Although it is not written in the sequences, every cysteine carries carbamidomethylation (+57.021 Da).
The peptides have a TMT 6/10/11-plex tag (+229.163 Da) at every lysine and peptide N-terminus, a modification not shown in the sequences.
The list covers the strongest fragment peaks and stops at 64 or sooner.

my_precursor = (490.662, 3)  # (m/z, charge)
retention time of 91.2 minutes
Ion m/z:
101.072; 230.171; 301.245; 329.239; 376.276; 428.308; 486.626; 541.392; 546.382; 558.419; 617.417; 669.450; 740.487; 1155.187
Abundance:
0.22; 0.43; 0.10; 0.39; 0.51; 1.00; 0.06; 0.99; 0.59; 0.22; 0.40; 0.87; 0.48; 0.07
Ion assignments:
| m/z | ion |
|---|---|
| 376.28 | y1+ |
| 546.38 | y3+ |
| 617.42 | y4+ |
| 329.24 | b1+ |
| 428.31 | b2+ |
| 541.39 | b3+ |
| 669.45 | b4+ |
| 740.49 | b5+ |
| 301.25 | a1+ |
| 101.07 | immonium Q |
| 230.17 | tag ion |
Ranked matches:
1) VVIQALAGLK [99%]
Molecular formula: C63[13C]8H126N14[15N]2O16; Calculated mass: 1468.9747 Da; Intensity explained: 94%; Protein: Creatine kinase S-type, mitochondrial (ckmt2a, A0A2R9YJH5); Residues: 190-199

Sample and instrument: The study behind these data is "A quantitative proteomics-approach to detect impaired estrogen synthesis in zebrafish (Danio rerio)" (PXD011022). organism=Danio rerio. Sample conditions: material: liver; time: 21 days exposure. For digestion, trypsin was used. Data were collected on Q Exactive.